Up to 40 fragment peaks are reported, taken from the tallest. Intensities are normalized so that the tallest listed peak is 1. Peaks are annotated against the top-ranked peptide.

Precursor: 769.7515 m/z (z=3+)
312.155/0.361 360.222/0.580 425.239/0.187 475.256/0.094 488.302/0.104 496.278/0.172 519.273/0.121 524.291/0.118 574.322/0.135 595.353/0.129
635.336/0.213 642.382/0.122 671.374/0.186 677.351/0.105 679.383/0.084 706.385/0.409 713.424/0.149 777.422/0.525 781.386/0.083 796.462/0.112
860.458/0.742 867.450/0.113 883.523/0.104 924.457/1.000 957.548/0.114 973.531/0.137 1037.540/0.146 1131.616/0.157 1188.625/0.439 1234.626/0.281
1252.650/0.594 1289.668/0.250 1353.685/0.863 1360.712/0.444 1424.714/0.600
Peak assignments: 488.302 (y4); 635.336 (y5 +M(+15.99)); 706.385 (y6 +A); 777.422 (y7 +A); 924.457 (y8 +M(+15.99)); 1037.540 (y9 +I); 519.273 (y9++); 1252.650 (y12 +GGT); 1353.685 (y13 +T); 677.351 (y13++); 1424.714 (y14 +A); 867.450 (y17++ +PVL); 360.222 (b3 +VFL); 574.322 (b5 +VD); 671.374 (b6 +P); 883.523 (b8 +VL); 642.382 (y6-CH4SO); 713.424 (y7-CH4SO); 860.458 (y8-CH4SO); 1131.616 (y11-CH4SO); 1188.625 (y12-CH4SO); 1234.626 (y12-H2O); 1360.712 (y14-CH4SO); 312.155 (int(VDP)); 425.239 (int(LVDP)); 475.256 (int(FLVD))
Shortlist: {"VFLVDPVLATGGTIM(+15.99)AAM(+15.99)DLLK": "near certain, 99%"}
Modifications: oxidation on M15 and oxidation on M18 | Theoretical neutral mass: 2306.2266 Da | Precursor mass error: +2.6 ppm | Intensity explained: 88% | Bonds covered: 12 of 21 | Measured neutral mass: 2306.233 Da

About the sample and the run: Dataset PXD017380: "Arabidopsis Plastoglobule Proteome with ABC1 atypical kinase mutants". The sample was obtained from Arabidopsis thaliana. The protein sample was treated with trypsin for digestion. The mass spectrometer was Q Exactive.